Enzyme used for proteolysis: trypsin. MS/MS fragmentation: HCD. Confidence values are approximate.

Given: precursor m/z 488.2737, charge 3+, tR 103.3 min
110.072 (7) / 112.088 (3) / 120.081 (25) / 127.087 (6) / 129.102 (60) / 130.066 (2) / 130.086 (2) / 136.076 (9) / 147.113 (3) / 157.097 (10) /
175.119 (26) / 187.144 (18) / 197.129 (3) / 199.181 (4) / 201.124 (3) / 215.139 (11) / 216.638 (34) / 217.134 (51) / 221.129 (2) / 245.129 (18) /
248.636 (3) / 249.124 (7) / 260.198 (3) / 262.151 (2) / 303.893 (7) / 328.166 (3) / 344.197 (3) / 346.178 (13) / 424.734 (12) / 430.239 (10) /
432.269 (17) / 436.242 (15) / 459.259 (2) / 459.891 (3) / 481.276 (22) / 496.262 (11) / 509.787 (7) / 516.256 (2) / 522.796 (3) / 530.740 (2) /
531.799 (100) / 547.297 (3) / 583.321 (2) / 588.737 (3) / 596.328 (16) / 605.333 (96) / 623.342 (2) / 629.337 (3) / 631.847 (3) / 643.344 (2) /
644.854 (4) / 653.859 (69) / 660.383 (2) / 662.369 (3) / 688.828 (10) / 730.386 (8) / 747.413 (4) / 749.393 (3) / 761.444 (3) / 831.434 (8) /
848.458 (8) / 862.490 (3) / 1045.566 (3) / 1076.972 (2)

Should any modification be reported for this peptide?
None.

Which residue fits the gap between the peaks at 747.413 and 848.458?
Observed difference: 101.045. Matching residue: threonine (T). Residue mass: 101.048.

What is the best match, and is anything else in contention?
GVPFTLTTVDTRR (prob. 99%)

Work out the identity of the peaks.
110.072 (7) none / 112.088 (3) R-NH3 immonium / 120.081 (25) F immonium / 127.087 (6) none / 129.102 (60) a2 / 130.066 (2) none / 130.086 (2) none / 136.076 (9) none / 147.113 (3) none / 157.097 (10) b2 /
175.119 (26) y1 / 187.144 (18) internal-TL-CO / 197.129 (3) internal-VP / 199.181 (4) none / 201.124 (3) internal-TV / 215.139 (11) internal-TL / 216.638 (34) y3 2+ / 217.134 (51) internal-PF-CO / 221.129 (2) internal-FT-CO / 245.129 (18) internal-PF /
248.636 (3) none / 249.124 (7) internal-FT / 260.198 (3) none / 262.151 (2) none / 303.893 (7) none / 328.166 (3) internal-PFT-H2O / 344.197 (3) internal-VPF / 346.178 (13) internal-PFT / 424.734 (12) y7 2+ / 430.239 (10) none /
432.269 (17) y3 / 436.242 (15) y11 3+ / 459.259 (2) internal-PFTL / 459.891 (3) none / 481.276 (22) y8 2+ / 496.262 (11) none / 509.787 (7) none / 516.256 (2) none / 522.796 (3) y9-H2O 2+ / 530.740 (2) none /
531.799 (100) y9 2+ / 547.297 (3) y4 / 583.321 (2) none / 588.737 (3) none / 596.328 (16) y10-H2O 2+ / 605.333 (96) y10 2+ / 623.342 (2) none / 629.337 (3) y5-NH3 / 631.847 (3) none / 643.344 (2) none /
644.854 (4) b12 2+ / 653.859 (69) y11 2+ / 660.383 (2) none / 662.369 (3) none / 688.828 (10) none / 730.386 (8) y6-NH3 / 747.413 (4) y6 / 749.393 (3) none / 761.444 (3) none / 831.434 (8) y7-NH3 /
848.458 (8) y7 / 862.490 (3) none / 1045.566 (3) y9-NH3 / 1076.972 (2) none